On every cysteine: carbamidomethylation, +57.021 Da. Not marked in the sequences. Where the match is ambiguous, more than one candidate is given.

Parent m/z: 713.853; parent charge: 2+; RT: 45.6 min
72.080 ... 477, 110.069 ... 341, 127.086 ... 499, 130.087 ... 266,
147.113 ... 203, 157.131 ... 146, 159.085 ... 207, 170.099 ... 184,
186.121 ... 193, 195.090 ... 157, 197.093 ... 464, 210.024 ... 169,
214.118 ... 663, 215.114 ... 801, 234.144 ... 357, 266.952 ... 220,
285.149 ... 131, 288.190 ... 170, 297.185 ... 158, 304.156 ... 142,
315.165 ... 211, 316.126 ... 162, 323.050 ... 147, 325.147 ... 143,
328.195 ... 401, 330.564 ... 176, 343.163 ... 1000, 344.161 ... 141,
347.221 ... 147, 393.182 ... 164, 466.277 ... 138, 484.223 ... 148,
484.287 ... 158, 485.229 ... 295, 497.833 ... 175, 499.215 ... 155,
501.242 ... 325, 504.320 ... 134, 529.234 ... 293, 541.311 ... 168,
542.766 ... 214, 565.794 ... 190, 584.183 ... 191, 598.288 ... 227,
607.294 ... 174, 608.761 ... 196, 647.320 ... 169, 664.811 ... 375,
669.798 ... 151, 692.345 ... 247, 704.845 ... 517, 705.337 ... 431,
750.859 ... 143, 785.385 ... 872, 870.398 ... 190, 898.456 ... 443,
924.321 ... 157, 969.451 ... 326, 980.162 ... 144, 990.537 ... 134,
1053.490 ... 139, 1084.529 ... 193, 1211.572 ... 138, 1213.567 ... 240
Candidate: VNEWIDEGHLSK
Match probability: 0.99
Chemical formula: C63H95N17O21; Calculated monoisotopic mass: 1425.6888 Da; Backbone bonds with an ion: 8 of 11; Source protein: Patatin (rssA, I3RBH0); Protein positions: 262-273; Observed mass: 1425.691 Da; Stretches of unproven order: V1-N2, D6-E7, H9-L10
Annotation:
72.080 ... 477 (imm V), 110.069 ... 341 (imm H), 127.086 ... 499 (?), 130.087 ... 266 (y1-NH3),
147.113 ... 203 (y1), 157.131 ... 146 (?), 159.085 ... 207 (?), 170.099 ... 184 (?),
186.121 ... 193 (a2), 195.090 ... 157 (?), 197.093 ... 464 (b2-NH3), 210.024 ... 169 (?),
214.118 ... 663 (b2), 215.114 ... 801 (?), 234.144 ... 357 (y2), 266.952 ... 220 (?),
285.149 ... 131 (?), 288.190 ... 170 (?), 297.185 ... 158 (?), 304.156 ... 142 (?),
315.165 ... 211 (a3), 316.126 ... 162 (internal EW), 323.050 ... 147 (?), 325.147 ... 143 (b3-H2O),
328.195 ... 401 (?), 330.564 ... 176 (?), 343.163 ... 1000 (b3), 344.161 ... 141 (?),
347.221 ... 147 (?), 393.182 ... 164 (?), 466.277 ... 138 (y4-H2O), 484.223 ... 148 (?),
484.287 ... 158 (y4), 485.229 ... 295 (?), 497.833 ... 175 (?), 499.215 ... 155 (?),
501.242 ... 325 (a4), 504.320 ... 134 (?), 529.234 ... 293 (b4), 541.311 ... 168 (y5),
542.766 ... 214 (y9 2+), 565.794 ... 190 (?), 584.183 ... 191 (?), 598.288 ... 227 (y10-H2O 2+),
607.294 ... 174 (y10 2+), 608.761 ... 196 (?), 647.320 ... 169 (?), 664.811 ... 375 (?),
669.798 ... 151 (?), 692.345 ... 247 (?), 704.845 ... 517 (prec-H2O 2+), 705.337 ... 431 (prec-NH3 2+),
750.859 ... 143 (?), 785.385 ... 872 (y7), 870.398 ... 190 (?), 898.456 ... 443 (y8),
924.321 ... 157 (?), 969.451 ... 326 (?), 980.162 ... 144 (?), 990.537 ... 134 (?),
1053.490 ... 139 (?), 1084.529 ... 193 (y9), 1211.572 ... 138 (?), 1213.567 ... 240 (y10)

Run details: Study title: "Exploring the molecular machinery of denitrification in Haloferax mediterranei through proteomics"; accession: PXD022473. The sample is from Haloferax mediterranei ATCC 33500. Sample conditions: strain: R-4 (ATCC 33500); material: membrane fraction (detergent micelles); genotype: wild type; treatment: anaerobic with 50 mM nitrate (denitrifying); time: 6 days anaerobic incubation; medium: 20% salt water with 0.5% yeast extract; extract: Triton X-100 solubilised membrane proteins; method: reversed-phase peptide LC, positive ESI QTOF, Auto MS/MS. The proteins had been digested by trypsin. Fragmentation type: CID.